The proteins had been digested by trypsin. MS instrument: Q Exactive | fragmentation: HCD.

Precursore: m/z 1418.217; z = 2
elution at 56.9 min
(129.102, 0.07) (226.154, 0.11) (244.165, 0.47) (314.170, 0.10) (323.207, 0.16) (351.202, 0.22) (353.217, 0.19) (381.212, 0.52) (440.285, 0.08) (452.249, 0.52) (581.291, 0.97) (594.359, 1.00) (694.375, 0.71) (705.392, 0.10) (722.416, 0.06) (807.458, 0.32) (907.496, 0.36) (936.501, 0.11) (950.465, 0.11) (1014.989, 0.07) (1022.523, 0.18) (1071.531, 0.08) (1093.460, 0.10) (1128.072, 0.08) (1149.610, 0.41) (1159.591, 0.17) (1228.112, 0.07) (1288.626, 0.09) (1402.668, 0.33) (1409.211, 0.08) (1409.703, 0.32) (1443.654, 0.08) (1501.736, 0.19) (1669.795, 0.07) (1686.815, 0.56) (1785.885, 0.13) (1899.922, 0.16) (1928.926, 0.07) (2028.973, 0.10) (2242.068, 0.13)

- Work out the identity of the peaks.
  244.17,y_2 +PK
440.29,y_4 +PV
594.36,y_6 +PG
722.42,y_7 +Q
907.50,y_10 +GGA
1022.52,y_11 +D
1159.59,y_12 +H
1288.63,y_13 +E
1402.67,y_14 +N
1501.74,y_15 +V
1686.82,y_17 +GQ
1785.89,y_18 +V
1899.92,y_19 +N
950.47,y_19^2
2028.97,y_20 +E
1014.99,y_20^2
1071.53,y_21^2 +L
1128.07,y_22^2 +L
1228.11,y_24^2 +AE
381.21,b_4
452.25,b_5 +A
581.29,b_6 +E
694.38,b_7 +L
807.46,b_8 +L
936.50,b_9 +E
1149.61,b_11 +NV
1928.93,b_18
2242.07,b_22
129.10,y_1-H2O
226.15,y_2-H2O
705.39,y_7-NH3
1669.80,y_17-NH3
353.22,a_4
1409.21,parent-H2O^2
1409.70,parent-NH3^2
314.17,int(AEL)
351.20,int(PGPV)

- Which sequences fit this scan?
  [Gln->pyro-Glu]-QVAVAELLENVGQVNEHDGGAQPGPVPK - firm

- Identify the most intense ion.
  m/z 594.359 is assigned as y_6, that is, the last 6 residues (PGPVPK), charge 1+.